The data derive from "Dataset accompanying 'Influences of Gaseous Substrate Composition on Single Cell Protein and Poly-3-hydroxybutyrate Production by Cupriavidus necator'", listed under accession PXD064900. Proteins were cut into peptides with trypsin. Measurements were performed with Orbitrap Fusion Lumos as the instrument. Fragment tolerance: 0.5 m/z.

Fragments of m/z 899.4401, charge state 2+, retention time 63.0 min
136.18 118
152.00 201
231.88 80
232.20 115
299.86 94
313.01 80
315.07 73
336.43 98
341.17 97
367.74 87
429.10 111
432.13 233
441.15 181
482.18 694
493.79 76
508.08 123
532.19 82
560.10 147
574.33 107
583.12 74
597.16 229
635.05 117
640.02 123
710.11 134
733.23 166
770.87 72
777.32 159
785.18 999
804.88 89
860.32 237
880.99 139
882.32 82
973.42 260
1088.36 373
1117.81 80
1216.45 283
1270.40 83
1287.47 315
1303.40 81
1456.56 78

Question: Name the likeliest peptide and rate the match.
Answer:
* EVPANAQDLQATQAEGR	99%

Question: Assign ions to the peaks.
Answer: 232.20: y2, 432.13: y4, 560.10: y5, 860.32: y8, 973.42: y9, 1088.36: y10, 1216.45: y11, 1287.47: y12, 785.18: y15++, 710.11: b7, 1270.40: y12-NH3